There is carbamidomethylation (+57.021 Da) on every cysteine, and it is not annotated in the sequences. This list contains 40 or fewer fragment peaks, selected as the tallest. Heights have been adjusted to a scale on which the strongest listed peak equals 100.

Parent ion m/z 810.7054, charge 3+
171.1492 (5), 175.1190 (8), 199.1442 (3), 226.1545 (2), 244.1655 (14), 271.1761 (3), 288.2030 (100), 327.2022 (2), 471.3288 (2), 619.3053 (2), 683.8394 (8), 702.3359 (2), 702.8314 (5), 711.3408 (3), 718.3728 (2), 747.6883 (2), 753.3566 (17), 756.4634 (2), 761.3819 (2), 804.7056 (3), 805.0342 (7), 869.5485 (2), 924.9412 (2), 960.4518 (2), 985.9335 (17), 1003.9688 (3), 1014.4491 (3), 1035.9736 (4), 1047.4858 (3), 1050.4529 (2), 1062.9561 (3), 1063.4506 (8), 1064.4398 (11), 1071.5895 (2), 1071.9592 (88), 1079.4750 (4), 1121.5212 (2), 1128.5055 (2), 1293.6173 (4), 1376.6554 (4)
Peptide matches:
#1 GDFSSANNRDNTYNRVSEDLR, 0.90
Mods: none
Elemental formula: C98H152N34O39
Calculated monoisotopic mass: 2429.0956 Da
Error: -0.5 ppm
Bonds covered: 7 of 20
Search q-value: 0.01
From protein: Fibrinogen alpha chain (FGA, P02671)
Residues: 115-135
Species: Homo sapiens
Residues whose order the peaks leave open: G1-D2, F3-D10, N11-R15, S17-E18
Assignments: 288.2030 is y2 | 1071.9592 is b19(2+) | 753.3566 is y19(3+) | 1064.4398 is b10 | 683.8394 is y11(2+) | 175.1190 is y1 | 1063.4506 is b19-17(2+) | 805.0342 is precursor-17(3+) | 1047.4858 is y18-17(2+) | 1003.9688 is y17-17(2+) | 1062.9561 is b19-18(2+) | 804.7056 is precursor-18(3+) | 271.1761 is y2-17 | 1014.4491 is b18(2+) | 960.4518 is y16-17(2+) | 924.9412 is y15-17(2+) | 1128.5055 is b20(2+) | 718.3728 is y6 | 619.3053 is y5

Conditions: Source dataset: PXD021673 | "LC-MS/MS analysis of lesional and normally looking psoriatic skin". The sample comes from Homo sapiens. Label-free proteomics of skin biopsies comparing lesional and normally looking (uninvolved) skin of plaque psoriasis patients with skin of healthy volunteers. Each patient gave a paired lesional and uninvolved biopsy; volunteers gave one biopsy each (5 per group). Differentially expressed proteins were examined for metabolic changes and estrogen-responsive proteins. Recorded for this sample: material: healthy skin; clinical group: healthy volunteer. The digest was prepared with trypsin. MS instrument: Q Exactive | fragmentation: HCD.